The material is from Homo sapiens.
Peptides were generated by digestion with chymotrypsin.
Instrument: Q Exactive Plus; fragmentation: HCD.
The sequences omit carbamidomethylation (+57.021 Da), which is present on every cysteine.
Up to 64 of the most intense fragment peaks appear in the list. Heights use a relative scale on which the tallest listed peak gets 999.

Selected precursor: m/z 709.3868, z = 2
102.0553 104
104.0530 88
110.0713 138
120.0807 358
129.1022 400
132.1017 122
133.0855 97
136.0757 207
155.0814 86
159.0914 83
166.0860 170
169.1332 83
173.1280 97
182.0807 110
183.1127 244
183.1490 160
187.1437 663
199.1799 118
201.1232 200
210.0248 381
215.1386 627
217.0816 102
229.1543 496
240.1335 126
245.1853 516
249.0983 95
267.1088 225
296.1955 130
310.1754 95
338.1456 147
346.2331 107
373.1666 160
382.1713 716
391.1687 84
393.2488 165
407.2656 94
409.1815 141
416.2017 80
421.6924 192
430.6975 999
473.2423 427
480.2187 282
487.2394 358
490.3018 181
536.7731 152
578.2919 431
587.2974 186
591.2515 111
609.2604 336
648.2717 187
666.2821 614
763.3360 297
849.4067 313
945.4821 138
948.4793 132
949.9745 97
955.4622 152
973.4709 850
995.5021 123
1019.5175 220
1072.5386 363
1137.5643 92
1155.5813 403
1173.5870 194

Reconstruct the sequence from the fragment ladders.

The precursor at m/z 709.3868, charge 2+, has a neutral mass of 1416.759 Da.

For the y series, read from the C-terminus and start from water plus a proton (19.018):
y1 132.1017: +113.0839 = L/I
y2 245.1853: +113.0836 = L/I
y3 346.2331: +101.0478 = T
The gap from the last y ion to the whole peptide (MH+) is 1071.53, which corresponds to a stretch of undetermined residues

Stepping through the b ions from the N-terminus, beginning from a proton (1.007):
b2 267.1088: +266.1015 = a gap that fits E + H (order open)
b3 338.1456: +71.0368 = A
b4 409.1815: +71.0359 = A
b5 480.2187: +71.0372 = A
b6 609.2604: +129.0417 = E
b7 666.2821: +57.0217 = G
b8 763.3360: +97.0539 = P
b10 973.4709: +210.1349 = a gap that fits L/I + P (order open)
b11 1072.5386: +99.0677 = V
b12 1173.5870: +101.0484 = T
Taking water and the last b ion from MH+ leaves 226.17 = perhaps L/I + L/I

Putting the steps together: {266.1015}AAAEGP{210.1349}VTLL. This is not a full sequence. L stands for leucine or isoleucine, which have the same mass.

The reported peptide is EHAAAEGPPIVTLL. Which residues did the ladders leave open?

Gap 266.1015 -> EH (266.102)
Gap 210.1349 -> PI (210.137)
The peptide's calculated mass is 1416.761 Da.

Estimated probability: 99%
Labelled peaks: b9++ 430.6975, b10+ 973.4709, b8++ 382.1713, TL-CO internal 187.1437, TL internal 215.1386, b7+ 666.2821, y2+ 245.1853, b12-H2O++ 578.2919, b12-H2O+ 1155.5813, b11+ 1072.5386, b10++ 487.2394, b6+ 609.2604, b8+ 763.3360, b5+ 480.2187, VT-H2O internal 183.1127, b2+ 267.1088, VT internal 201.1232, b12+ 1173.5870, b9-H2O++ 421.6924, b7-H2O+ 648.2717, b12++ 587.2974, b8-H2O++ 373.1666, b11++ 536.7731, b10-H2O+ 955.4622, b3+ 338.1456, b4+ 409.1815, H immonium 110.0713, a10+ 945.4821, y1+ 132.1017, b6-H2O+ 591.2515, y3+ 346.2331, a1+ 102.0553, VT-CO internal 173.1280, b2-H2O+ 249.0983, PPIV internal 407.2656, GP internal 155.0814, b4-H2O+ 391.1687
Another precursor seems to contribute: RAYLESEVAISEELVQKY [z=3] - y1+ 182.0807, y2+ 310.1754, b7+ 849.4067, b8+ 948.4793, y8+ 995.5021, b9+ 1019.5175